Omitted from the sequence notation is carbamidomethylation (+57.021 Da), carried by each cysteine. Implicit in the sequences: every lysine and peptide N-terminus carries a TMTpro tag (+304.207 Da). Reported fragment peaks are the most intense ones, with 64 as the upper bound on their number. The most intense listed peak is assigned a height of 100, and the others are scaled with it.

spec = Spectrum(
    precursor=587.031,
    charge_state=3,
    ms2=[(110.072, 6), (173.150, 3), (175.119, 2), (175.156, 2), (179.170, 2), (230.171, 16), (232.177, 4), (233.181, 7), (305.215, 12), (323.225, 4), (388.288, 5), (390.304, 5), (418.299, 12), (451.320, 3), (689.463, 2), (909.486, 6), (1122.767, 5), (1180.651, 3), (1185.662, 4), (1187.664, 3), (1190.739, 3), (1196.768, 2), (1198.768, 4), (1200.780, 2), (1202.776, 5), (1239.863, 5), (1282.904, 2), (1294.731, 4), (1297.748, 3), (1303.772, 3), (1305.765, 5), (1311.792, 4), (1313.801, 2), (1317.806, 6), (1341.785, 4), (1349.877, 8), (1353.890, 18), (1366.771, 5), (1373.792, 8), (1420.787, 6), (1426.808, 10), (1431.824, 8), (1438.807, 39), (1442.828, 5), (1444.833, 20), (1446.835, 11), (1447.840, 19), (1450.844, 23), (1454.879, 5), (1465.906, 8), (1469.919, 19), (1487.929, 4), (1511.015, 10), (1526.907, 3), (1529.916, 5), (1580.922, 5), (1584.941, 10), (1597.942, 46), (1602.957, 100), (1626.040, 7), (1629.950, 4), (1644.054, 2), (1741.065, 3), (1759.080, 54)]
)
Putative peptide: IKKLDDD
Match confidence: probable, 90%
Modified residues: only the fixed ones
Formula: C60[13C]21H138N12[15N]6O23
Calculated mass: 1758.0709 Da
Bonds covered: 5 of 6
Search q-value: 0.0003
Protein match: ATPase inhibitor, mitochondrial (ATP5IF1, A0A9F2WHK7)
Position in protein: 108-114
Order not shown by the fragments: L4-D5
Explained peaks:
precursor 1759.08
whole tag 305.22
b1 418.30
b5 1511.02
b6 1626.04
y5 909.49
a1 390.30
y6 1341.79
b3 1282.90

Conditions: Source organism: Python bivittatus. Experimental condition: material: heart ventricle tissue; mixed: pooled feeding timepoints (TMT multiplex). Enzyme: trypsin. The mass spectrometer was Q Exactive HF-X. Where isotope peaks gave a fragment's charge, it was converted to its singly charged m/z.